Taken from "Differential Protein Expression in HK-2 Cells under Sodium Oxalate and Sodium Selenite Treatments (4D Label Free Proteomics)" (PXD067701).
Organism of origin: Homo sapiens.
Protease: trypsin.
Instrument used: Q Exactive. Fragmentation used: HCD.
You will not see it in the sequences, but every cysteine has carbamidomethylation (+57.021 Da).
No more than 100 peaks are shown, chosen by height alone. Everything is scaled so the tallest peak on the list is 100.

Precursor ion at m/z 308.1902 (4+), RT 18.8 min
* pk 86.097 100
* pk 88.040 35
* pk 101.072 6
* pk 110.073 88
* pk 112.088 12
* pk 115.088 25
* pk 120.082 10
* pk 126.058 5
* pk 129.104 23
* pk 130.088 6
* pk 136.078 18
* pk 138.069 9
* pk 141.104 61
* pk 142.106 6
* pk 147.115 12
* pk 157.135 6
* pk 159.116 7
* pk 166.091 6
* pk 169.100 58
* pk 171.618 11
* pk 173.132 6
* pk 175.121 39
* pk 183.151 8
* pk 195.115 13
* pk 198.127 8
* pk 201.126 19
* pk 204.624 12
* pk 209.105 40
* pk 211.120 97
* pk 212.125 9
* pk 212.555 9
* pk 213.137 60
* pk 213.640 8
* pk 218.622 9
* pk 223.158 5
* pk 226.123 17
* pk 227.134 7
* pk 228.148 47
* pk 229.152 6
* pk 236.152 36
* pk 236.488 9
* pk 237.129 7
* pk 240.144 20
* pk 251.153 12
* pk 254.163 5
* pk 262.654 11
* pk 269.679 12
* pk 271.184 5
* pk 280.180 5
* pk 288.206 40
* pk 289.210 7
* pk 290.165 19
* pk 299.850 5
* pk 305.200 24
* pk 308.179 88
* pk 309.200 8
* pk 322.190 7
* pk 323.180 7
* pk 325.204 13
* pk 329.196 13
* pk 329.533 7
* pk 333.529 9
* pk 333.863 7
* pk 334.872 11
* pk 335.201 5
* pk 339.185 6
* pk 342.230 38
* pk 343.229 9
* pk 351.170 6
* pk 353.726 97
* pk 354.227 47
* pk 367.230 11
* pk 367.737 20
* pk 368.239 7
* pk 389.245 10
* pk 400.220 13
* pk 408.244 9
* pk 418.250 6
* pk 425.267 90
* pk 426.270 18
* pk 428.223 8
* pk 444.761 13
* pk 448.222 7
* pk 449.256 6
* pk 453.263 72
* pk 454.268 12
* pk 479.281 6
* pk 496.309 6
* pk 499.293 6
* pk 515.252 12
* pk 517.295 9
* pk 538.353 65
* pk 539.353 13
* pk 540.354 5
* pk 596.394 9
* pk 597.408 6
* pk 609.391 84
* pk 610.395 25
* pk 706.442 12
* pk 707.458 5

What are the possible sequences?
ARPQAPALHLR 99%

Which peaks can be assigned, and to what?
immonium L/I 86.097
immonium Q 101.072
immonium H 110.073
immonium R-17 112.088
AP-28 internal 141.104
AP-28 internal M+1 142.106
AP internal 169.100
y1 175.121
PQ-28 internal 198.127
y3-17^2+ 204.624
b2-17 211.120
b2-17 M+1 212.125
y3^2+ 213.137
y3^2+ M+1 213.640
b4-17^2+ 218.622
LH-28 internal 223.158
PQ internal 226.123
b4^2+ 227.134
b2 228.148
b2 M+1 229.152
y6^3+ 236.152
y6^3+ M+1 236.488
LH internal 251.153
RP internal 254.163
b5^2+ 262.654
y4^2+ 269.679
y2 288.206
y2 M+1 289.210
y5^2+ 305.200
ALH internal 322.190
b3 325.204
y9^3+ 334.872
y6^2+ 353.726
y6^2+ M+1 354.227
y7^2+ 389.245
y3-17 408.244
y3 425.267
y3 M+1 426.270
y8-17^2+ 444.761
b4 453.263
b4 M+1 454.268
y4 538.353
y4 M+1 539.353
y4 M+2 540.354
y5 609.391
y5 M+1 610.395
y6 706.442

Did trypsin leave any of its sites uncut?
Missed cleavages: none.

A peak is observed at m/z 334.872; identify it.
Assignment for m/z 334.872: y9^3+, i.e. the last 9 residues (PQAPALHLR), charge 3+.

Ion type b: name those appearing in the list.
b2, b3, b4 and b5.